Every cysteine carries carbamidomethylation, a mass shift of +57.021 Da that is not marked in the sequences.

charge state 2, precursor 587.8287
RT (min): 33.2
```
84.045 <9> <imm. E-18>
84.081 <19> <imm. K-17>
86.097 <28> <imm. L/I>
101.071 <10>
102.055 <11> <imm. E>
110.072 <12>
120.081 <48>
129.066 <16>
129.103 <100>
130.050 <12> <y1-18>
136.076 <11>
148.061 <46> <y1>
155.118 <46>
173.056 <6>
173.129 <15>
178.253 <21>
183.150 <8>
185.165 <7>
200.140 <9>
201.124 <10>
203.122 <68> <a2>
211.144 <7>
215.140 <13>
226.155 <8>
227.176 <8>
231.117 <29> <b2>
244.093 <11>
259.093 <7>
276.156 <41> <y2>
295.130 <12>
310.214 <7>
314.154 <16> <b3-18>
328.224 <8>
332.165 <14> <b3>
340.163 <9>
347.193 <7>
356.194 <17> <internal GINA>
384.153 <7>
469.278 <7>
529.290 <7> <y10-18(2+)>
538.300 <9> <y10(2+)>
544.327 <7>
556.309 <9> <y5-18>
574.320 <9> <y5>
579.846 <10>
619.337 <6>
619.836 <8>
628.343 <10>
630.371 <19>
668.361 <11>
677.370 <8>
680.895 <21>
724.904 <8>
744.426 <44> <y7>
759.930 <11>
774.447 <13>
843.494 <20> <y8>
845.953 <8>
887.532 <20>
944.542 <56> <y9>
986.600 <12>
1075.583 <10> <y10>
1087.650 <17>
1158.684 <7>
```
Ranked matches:
#1 VMTVGINAIKE: 99%
Precursor error: +0.1 ppm | Backbone bonds with an ion: 7 of 10 | From protein: Protein SDA1 homolog (SDAD1, Q9NVU7) | Location: 390-400 | Residues whose order the peaks leave open: G5-I6, N7-I9

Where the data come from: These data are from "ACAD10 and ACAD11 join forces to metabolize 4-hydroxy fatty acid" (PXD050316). Sample species: Homo sapiens. Protein cleavage by Glu-C. Data were collected with HCD fragmentation on Orbitrap Fusion Lumos.